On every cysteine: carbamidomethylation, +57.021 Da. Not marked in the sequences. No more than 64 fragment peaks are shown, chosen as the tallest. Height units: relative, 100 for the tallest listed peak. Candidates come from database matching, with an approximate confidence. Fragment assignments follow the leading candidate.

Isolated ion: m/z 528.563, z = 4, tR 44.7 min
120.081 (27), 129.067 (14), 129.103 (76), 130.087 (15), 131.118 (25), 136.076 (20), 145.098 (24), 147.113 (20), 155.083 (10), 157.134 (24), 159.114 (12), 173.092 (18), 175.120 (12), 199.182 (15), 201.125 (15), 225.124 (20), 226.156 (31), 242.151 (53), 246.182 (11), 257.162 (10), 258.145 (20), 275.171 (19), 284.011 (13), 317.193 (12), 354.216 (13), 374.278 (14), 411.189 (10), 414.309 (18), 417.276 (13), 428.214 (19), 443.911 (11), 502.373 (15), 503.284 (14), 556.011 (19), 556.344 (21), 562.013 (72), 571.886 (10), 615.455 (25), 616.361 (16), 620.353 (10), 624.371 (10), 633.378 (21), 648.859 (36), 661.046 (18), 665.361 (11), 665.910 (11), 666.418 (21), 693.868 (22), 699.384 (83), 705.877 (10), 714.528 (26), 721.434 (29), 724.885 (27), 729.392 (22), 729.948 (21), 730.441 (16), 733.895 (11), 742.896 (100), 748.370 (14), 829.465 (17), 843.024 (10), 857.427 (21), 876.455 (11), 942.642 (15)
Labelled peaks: {"129.103": "y1-H2O", "130.087": "y1-NH3", "147.113": "y1", "225.124": "b2-NH3", "242.151": "b2", "246.182": "y2", "354.216": "internal-PKQ", "374.278": "y3", "411.189": "b4-NH3", "414.309": "y7++", "428.214": "b4", "502.373": "y4", "562.013": "y15+++", "571.886": "y10++", "615.455": "y5", "665.910": "y12++", "714.528": "y6", "721.434": "y13-NH3++", "729.948": "y13++", "942.642": "y8"}
Peptide: LQADPKQGMSLDIVLKKVK
Confidence: 0.99
Modified residues: none | Matched intensity: 35% | Bond coverage: 13 of 18 | Protein: PRKCA-binding protein (PICK1, Q9NRD5) | Observed mass: 2110.223 Da | Order taken from the database: L1-Q2, A3-D4, P5-K6, G8-M9, S10-L11

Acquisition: The sample originates from Homo sapiens. The peptides come from proteins digested with trypsin. The method of fragmentation was HCD.